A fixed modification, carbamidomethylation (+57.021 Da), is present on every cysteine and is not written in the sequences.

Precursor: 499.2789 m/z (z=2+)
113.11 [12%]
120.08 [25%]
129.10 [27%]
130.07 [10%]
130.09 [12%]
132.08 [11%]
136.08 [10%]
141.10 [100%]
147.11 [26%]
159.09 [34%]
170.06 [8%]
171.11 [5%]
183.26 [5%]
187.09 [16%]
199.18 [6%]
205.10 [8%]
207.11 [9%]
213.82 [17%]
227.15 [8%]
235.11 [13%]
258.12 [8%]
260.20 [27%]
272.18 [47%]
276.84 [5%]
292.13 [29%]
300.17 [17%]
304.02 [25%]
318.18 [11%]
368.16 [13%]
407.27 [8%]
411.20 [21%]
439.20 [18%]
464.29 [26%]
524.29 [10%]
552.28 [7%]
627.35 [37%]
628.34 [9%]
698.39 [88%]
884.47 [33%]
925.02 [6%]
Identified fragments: [(147.11, "y1"), (260.20, "y2"), (407.27, "y3"), (464.29, "y4"), (627.35, "y5"), (698.39, "y6"), (884.47, "y7"), (300.17, "b2"), (129.10, "y1-H2O"), (130.09, "y1-NH3"), (272.18, "a2"), (205.10, "int GF"), (207.11, "int AY-CO"), (235.11, "int AY"), (258.12, "int WA"), (292.13, "int AYG"), (318.18, "int GFL"), (368.16, "int YGF"), (439.20, "int AYGF"), (120.08, "immonium F"), (136.08, "immonium Y"), (159.09, "immonium W")]
Best candidate: IWAYGFLK
Assignment confidence: confident
Formula: C52H72N10O10; Monoisotopic mass: 996.5433 Da; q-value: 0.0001; Measured neutral mass: 996.543 Da; Stretches of unproven order: none

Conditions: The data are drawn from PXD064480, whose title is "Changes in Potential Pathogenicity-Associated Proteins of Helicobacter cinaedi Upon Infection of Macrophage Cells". This sample is of Helicobacter cinaedi CCUG 18818 = ATCC BAA-847 origin. Sample details: strain: ATCC BAA-847. Enzyme: trypsin. Source instrument: Q Exactive HF.